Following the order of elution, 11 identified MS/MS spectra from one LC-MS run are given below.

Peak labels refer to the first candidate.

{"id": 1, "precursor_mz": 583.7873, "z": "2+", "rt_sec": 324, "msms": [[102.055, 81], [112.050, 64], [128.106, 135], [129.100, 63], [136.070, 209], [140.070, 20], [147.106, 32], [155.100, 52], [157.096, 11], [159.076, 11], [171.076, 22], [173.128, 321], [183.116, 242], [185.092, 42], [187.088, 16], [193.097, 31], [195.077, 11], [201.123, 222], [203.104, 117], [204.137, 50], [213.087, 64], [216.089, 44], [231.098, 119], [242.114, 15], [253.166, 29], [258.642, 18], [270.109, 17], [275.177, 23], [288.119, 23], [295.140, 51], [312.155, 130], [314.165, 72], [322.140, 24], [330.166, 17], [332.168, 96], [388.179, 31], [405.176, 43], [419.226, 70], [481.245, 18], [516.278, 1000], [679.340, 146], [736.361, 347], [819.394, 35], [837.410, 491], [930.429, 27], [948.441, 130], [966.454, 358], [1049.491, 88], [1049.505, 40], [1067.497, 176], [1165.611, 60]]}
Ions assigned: 102.055 Imm-E; 157.096 internal PS-CO; 159.076 internal TG; 173.128 a2; 185.092 internal PS; 201.123 b2; 203.104 internal TE-CO; 204.137 y2; 213.087 internal TE-H2O; 231.098 internal TE; 258.642 y5^2; 270.109 internal ETG-H2O; 288.119 internal ETG; 312.155 b3-H2O; 322.140 internal TGY; 330.166 b3; 405.176 internal GYPS; 419.226 y4; 516.278 y5; 679.340 y6; 736.361 y7; 819.394 y8-H2O; 837.410 y8; 948.441 y9-H2O; 966.454 y9; 1049.491 y10-H2O; 1067.497 y10
Candidate: VTETGYPSQGK
Probability: 0.99
Lower-ranked matches: n/a
Modifications: none
Precursor error: -1.3 ppm
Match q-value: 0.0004

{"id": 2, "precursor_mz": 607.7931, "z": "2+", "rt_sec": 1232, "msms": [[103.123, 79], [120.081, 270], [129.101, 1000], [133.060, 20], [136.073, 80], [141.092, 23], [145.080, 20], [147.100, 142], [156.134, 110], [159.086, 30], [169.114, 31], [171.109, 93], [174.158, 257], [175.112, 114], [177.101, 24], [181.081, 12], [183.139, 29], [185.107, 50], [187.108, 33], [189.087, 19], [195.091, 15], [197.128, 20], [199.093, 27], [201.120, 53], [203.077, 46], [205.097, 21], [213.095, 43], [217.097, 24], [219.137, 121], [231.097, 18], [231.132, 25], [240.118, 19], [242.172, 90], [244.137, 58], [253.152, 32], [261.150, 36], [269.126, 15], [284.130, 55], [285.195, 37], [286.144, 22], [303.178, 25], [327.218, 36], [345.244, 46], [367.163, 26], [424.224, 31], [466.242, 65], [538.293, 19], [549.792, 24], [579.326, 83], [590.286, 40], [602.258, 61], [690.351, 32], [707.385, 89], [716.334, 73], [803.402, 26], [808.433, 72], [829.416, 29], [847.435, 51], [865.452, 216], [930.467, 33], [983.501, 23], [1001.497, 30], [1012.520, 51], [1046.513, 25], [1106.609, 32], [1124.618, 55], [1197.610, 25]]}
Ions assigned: 120.081 Imm-F; 303.178 y2; 424.224 y7-H2O^2; 466.242 y3; 579.326 y4; 707.385 y5; 808.433 y6; 865.452 y7; 1012.520 y8
Candidate: SDFGTQLYQR
Probability: 0.99
Lower-ranked matches: n/a
Modifications: none
Precursor error: -0.9 ppm
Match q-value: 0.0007

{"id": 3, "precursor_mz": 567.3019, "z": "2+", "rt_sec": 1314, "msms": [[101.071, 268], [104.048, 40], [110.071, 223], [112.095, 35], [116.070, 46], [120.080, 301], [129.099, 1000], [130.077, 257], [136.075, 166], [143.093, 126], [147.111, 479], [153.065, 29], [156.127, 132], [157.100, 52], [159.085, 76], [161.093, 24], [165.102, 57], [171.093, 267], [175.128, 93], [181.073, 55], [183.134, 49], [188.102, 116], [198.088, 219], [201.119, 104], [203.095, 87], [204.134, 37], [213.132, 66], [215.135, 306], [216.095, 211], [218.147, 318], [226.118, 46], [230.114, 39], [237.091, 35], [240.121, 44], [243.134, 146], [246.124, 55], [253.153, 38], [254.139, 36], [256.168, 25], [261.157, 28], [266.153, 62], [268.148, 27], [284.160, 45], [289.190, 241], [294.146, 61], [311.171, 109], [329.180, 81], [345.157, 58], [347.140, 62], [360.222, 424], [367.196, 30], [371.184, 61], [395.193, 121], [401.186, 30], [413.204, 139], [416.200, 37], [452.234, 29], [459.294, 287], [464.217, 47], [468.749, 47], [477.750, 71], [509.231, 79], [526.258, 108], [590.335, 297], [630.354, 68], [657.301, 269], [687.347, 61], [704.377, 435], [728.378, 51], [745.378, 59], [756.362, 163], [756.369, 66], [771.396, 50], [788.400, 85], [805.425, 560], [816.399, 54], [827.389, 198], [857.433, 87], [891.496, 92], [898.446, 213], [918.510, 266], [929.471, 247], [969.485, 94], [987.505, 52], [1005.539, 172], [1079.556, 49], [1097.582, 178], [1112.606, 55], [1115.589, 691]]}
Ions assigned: 101.071 a1; 147.111 y1; 188.102 a2; 198.088 b2-H2O; 216.095 b2; 218.147 y2; 289.190 y3; 311.171 b3-H2O; 329.180 b3; 345.157 internal NMV; 347.140 internal TNM; 360.222 y4; 413.204 b4-NH3; 416.200 internal NMVA; 459.294 y5; 526.258 b5-H2O; 590.335 y6; 657.301 b6-H2O; 687.347 y7-NH3; 704.377 y7; 756.369 b7-H2O; 788.400 y8-NH3; 805.425 y8; 898.446 b9-H2O; 918.510 y9; 969.485 b10-H2O; 987.505 b10; 1005.539 y10
Candidate: QSLTNMVAAAK
Probability: 0.99
Lower-ranked matches: n/a
Modifications: none
Precursor error: -1.6 ppm
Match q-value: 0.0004

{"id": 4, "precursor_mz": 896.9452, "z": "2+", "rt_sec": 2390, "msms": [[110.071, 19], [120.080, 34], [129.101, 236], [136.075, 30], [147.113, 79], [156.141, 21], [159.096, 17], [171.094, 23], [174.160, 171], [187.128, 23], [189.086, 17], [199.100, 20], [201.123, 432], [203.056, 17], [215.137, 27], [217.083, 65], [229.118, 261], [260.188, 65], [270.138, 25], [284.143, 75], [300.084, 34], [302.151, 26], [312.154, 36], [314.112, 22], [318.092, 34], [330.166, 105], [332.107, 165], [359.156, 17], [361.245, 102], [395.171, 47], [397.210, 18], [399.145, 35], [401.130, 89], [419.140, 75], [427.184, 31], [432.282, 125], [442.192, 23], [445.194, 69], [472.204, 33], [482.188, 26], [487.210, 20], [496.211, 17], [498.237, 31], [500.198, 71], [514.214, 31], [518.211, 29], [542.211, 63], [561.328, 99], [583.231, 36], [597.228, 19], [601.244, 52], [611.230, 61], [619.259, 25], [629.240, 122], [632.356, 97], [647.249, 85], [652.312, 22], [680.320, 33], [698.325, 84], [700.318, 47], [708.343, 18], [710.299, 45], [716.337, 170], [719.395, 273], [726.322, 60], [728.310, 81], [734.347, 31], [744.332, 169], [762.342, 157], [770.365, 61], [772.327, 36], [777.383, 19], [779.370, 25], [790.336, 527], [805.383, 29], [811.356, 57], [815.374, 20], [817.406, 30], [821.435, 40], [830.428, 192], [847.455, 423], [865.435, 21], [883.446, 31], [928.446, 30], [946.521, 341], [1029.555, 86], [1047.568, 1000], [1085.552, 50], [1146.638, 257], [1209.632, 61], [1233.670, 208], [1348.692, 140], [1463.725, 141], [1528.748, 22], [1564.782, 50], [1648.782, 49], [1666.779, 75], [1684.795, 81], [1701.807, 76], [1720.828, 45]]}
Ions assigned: 129.101 y1-H2O; 147.113 y1; 189.086 internal TD-CO; 201.123 a2; 215.137 internal LT; 217.083 internal TD; 229.118 b2; 300.084 internal DDS-H2O; 312.154 b3-H2O; 318.092 internal DDS; 330.166 b3; 332.107 internal TDD; 359.156 internal SAEA; 361.245 y3; 419.140 internal TDDS; 427.184 b4-H2O; 432.282 y4; 445.194 b4; 542.211 b5-H2O; 561.328 y5; 619.259 a6; 629.240 b6-H2O; 632.356 y6; 647.249 b6; 719.395 y7; 728.310 b7-H2O; 830.428 y8-NH3; 847.455 y8; 946.521 y9; 1029.555 y10-H2O; 1047.568 y10; 1146.638 y11; 1233.670 y12; 1348.692 y13; 1463.725 y14; 1564.782 y15
Candidate: DLTDDSVTVQSAEATLK
Probability: 0.99
Lower-ranked matches: n/a
Modifications: none
Precursor error: +1.1 ppm
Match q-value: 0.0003

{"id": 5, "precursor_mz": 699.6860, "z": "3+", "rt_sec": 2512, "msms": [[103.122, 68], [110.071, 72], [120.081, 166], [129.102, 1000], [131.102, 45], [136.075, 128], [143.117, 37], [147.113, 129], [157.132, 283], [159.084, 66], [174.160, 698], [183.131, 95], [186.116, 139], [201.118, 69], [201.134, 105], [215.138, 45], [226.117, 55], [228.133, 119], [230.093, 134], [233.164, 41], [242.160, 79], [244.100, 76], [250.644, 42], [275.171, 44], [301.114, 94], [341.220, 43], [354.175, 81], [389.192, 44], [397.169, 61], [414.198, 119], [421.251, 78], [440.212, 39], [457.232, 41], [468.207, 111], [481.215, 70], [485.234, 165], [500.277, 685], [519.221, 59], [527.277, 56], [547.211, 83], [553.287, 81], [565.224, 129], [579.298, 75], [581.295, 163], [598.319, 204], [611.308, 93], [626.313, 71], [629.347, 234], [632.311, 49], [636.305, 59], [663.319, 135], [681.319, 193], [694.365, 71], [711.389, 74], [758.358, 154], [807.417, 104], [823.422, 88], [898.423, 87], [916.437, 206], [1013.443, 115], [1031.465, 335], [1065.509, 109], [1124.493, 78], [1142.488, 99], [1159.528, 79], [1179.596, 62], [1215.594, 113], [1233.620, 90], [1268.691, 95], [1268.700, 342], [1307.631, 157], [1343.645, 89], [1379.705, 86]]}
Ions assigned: 129.102 y1-H2O; 147.113 y1; 157.132 a2; 226.117 internal PGA; 250.644 y5^2; 275.171 y2; 301.114 internal DNA; 341.220 internal LIN; 354.175 internal PGAQ; 397.169 b4-NH3; 414.198 b4; 468.207 b5-NH3; 485.234 b5; 500.277 y5; 581.295 b6-NH3; 598.319 b6; 611.308 y6-H2O; 758.358 y7; 898.423 y9-H2O; 916.437 y9; 1013.443 y10-H2O; 1031.465 y10; 1142.488 y11-NH3; 1159.528 y11
Candidate: ALDNALINLQDGTEEPGAQK
Probability: 0.99
Lower-ranked matches: n/a
Modifications: none
Precursor error: -1.1 ppm
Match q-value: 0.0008

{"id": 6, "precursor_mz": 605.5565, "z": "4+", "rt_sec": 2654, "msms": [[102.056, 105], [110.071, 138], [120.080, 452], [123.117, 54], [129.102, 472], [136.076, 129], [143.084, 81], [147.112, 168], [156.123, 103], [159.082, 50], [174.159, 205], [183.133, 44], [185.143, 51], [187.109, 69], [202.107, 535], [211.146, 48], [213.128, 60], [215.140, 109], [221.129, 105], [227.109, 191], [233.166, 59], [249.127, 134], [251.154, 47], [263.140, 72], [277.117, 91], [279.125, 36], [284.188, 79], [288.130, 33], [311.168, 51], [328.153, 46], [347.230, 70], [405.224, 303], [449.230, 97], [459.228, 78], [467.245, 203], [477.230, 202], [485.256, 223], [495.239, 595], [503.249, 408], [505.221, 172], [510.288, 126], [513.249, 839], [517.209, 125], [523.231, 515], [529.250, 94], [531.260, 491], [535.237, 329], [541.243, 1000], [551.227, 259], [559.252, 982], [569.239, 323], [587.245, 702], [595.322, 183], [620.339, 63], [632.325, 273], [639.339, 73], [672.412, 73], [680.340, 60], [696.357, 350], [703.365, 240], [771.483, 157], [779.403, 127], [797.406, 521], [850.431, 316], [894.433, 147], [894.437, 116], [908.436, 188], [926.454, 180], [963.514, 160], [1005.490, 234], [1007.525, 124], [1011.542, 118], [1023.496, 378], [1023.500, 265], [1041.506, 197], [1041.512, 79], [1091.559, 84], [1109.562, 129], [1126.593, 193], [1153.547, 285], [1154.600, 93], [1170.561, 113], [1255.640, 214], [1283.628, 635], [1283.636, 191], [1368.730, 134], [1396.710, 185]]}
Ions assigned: 102.056 Imm-E; 110.071 Imm-H; 120.080 Imm-F; 129.102 y1-H2O; 136.076 Imm-Y; 147.112 y1; 215.140 a2; 311.168 y5-H2O^2; 328.153 internal PET; 347.230 y3; 503.249 y9-H2O^2; 510.288 y4; 639.339 y5; 680.340 b6; 696.357 y6; 779.403 b7; 797.406 y7; 894.433 b8; 908.436 y8-H2O; 926.454 y8; 1005.490 y9-H2O; 1007.525 b9; 1023.500 y9; 1126.593 a10; 1153.547 y20^2; 1154.600 b10; 1255.640 a11; 1283.628 b11; 1396.710 b12
Candidate: LEHGDKVDIFEIPETGEYSIK
Probability: 0.99
Lower-ranked matches: n/a
Modifications: none
Precursor error: +0.6 ppm
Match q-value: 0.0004

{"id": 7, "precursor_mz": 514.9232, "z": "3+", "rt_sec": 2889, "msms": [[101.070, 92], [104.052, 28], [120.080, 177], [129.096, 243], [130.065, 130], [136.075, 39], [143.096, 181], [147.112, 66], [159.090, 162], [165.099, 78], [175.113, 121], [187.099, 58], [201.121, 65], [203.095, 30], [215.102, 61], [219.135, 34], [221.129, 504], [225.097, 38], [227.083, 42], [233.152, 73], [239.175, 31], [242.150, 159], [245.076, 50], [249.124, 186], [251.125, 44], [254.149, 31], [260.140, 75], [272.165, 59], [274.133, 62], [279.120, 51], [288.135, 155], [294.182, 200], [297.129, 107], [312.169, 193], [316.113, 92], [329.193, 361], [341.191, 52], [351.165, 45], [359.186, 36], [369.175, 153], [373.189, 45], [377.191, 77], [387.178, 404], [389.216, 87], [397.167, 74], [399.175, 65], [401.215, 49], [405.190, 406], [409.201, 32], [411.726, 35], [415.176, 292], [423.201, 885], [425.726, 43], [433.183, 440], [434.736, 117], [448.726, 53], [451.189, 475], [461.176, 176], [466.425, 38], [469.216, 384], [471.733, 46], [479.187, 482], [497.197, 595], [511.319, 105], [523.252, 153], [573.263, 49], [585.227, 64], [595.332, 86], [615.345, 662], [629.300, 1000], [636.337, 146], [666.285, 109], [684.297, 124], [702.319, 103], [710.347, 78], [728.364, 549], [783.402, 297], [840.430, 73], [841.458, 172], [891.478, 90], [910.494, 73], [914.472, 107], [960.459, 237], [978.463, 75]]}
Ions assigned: 101.070 Imm-Q; 159.090 Imm-W; 165.099 y3^2; 245.076 b2; 249.124 y5-NH3^2; 312.169 y3-NH3; 316.113 b3; 329.193 y3; 397.167 b4-H2O; 401.215 internal TWL; 415.176 b4; 629.300 y6; 684.297 b6-H2O; 702.319 b6; 710.347 y7-H2O; 728.364 y7; 841.458 y8; 914.472 b8
Candidate: EDAVTWLVDGQPGR
Probability: 0.99
Lower-ranked matches: n/a
Modifications: none
Precursor error: +0.2 ppm
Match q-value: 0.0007

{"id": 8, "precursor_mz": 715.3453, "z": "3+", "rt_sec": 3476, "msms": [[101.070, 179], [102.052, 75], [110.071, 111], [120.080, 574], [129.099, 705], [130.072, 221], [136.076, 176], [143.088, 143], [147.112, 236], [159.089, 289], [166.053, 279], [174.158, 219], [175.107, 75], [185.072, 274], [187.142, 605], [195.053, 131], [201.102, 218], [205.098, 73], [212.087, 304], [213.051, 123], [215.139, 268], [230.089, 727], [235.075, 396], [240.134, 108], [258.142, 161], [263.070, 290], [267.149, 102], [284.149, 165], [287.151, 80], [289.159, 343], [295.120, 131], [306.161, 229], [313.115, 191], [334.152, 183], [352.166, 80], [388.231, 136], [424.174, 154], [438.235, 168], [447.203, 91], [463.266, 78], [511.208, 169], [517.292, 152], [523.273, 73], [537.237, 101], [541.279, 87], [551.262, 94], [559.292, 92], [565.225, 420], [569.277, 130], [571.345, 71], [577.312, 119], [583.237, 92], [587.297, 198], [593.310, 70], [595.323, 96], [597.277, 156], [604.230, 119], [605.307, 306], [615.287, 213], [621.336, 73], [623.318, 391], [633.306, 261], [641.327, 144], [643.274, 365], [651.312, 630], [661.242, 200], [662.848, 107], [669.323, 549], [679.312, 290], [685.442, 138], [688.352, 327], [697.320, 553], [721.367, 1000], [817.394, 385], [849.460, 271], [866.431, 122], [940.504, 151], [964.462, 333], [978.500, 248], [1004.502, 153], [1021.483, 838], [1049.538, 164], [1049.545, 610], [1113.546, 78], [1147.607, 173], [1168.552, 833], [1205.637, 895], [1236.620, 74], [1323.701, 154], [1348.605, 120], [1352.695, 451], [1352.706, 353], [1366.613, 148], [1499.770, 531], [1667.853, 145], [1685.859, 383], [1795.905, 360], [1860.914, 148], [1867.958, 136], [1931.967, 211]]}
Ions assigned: 101.070 Imm-Q; 120.080 Imm-F; 136.076 Imm-Y; 147.112 y1; 159.089 Imm-W; 213.051 b2-NH3; 258.142 y2-NH3; 313.115 b3-H2O; 352.166 internal FFG; 438.235 y3; 447.203 internal PWY; 541.279 internal EKPW; 605.307 y14^3; 721.367 y5; 849.460 y6; 978.500 y7; 1049.538 y8; 1205.637 y10; 1352.695 y11; 1499.770 y12; 1667.853 y13-H2O; 1685.859 y13; 1795.905 y14-H2O
Candidate: DNTQWFFGVAEKPWYQK
Probability: 0.99
Lower-ranked matches: n/a
Modifications: none
Precursor error: -1.1 ppm
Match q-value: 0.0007

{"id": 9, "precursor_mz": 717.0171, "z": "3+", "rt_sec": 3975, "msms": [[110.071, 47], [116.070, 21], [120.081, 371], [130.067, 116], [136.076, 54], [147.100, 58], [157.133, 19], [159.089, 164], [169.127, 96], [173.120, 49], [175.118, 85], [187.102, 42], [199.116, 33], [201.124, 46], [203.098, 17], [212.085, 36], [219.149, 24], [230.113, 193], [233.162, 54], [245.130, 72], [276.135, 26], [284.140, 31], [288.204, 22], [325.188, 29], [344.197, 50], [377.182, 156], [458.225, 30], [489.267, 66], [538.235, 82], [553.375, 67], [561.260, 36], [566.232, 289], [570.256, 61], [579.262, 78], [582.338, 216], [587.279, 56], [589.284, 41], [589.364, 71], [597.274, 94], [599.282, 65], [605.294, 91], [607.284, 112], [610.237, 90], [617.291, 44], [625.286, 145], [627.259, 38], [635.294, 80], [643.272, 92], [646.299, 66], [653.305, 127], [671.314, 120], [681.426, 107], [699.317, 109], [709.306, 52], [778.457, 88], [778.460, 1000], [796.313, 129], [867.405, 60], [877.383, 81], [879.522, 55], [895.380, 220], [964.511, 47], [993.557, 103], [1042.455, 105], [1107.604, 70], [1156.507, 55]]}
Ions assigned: 110.071 Imm-H; 120.081 Imm-F; 159.089 Imm-W; 175.118 y1; 288.204 y2; 344.197 internal PVF; 582.338 y4; 610.237 b5; 627.259 b10-NH3^2; 778.460 y6; 796.313 b6; 877.383 b7-H2O; 879.522 y7; 895.380 b7; 993.557 y8; 1042.455 b8; 1107.604 y9; 1156.507 b9
Candidate: WGNHDWVFNNTPVFFIR
Probability: 0.95
Lower-ranked matches: n/a
Modifications: none
Precursor error: -1.6 ppm
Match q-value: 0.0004

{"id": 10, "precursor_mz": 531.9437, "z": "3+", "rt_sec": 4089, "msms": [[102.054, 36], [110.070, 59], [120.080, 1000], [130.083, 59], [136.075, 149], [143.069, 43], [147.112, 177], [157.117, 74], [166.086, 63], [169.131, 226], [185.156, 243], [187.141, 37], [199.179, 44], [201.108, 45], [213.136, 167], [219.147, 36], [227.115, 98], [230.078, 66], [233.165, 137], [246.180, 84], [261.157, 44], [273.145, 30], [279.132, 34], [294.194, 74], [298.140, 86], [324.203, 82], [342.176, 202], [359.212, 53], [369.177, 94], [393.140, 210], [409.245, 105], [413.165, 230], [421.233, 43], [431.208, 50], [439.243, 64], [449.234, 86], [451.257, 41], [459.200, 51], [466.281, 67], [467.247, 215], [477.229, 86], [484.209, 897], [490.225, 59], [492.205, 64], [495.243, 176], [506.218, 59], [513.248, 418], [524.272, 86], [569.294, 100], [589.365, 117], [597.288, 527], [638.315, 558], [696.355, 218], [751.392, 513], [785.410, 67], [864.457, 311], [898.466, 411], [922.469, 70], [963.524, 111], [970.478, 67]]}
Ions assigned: 102.054 Imm-E; 120.080 Imm-F; 136.075 Imm-Y; 147.112 y1; 230.078 internal ND; 246.180 y2; 298.140 internal PEA; 369.177 internal PEAA; 393.140 internal NDY; 409.245 y3; 413.165 b4; 484.209 b5; 492.205 internal NDYV; 524.272 y4; 569.294 a6; 597.288 b6; 638.315 y5; 696.355 b7; 751.392 y6; 898.466 y7
Candidate: DPEAAIVFINDYVK
Probability: 0.99
Lower-ranked matches: n/a
Modifications: none
Precursor error: +0.4 ppm
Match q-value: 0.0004

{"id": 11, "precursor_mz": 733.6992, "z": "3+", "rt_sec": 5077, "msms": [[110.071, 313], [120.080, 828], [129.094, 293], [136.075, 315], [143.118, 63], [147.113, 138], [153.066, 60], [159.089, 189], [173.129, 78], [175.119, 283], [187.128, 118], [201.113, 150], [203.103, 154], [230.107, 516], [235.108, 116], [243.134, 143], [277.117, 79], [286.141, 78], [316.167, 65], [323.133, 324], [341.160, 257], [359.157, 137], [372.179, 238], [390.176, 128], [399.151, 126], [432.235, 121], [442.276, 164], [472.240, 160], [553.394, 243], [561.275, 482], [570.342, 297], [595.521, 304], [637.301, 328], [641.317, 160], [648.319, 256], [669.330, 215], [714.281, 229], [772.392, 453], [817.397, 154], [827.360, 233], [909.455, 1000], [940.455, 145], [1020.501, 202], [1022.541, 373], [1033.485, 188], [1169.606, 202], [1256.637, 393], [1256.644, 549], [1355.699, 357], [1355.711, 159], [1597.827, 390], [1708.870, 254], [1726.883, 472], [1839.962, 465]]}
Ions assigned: 110.071 Imm-H; 120.080 Imm-F; 175.119 y1; 203.103 a2; 235.108 internal SF; 243.134 internal EL; 372.179 internal ELE; 442.276 y4; 570.342 y5; 772.392 y7; 909.455 y8; 1022.541 y9; 1169.606 y10; 1256.637 y11; 1355.711 y12; 1597.827 y14; 1708.870 y15-H2O; 1726.883 y15; 1839.962 y16
Candidate: [Acetyl]-STELEELVSFLHSDQPAVR
Probability: 0.99
Lower-ranked matches: n/a
Modifications: acetylation on the N-terminus
Precursor error: -4.4 ppm
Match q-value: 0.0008

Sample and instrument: Digestion protease: trypsin.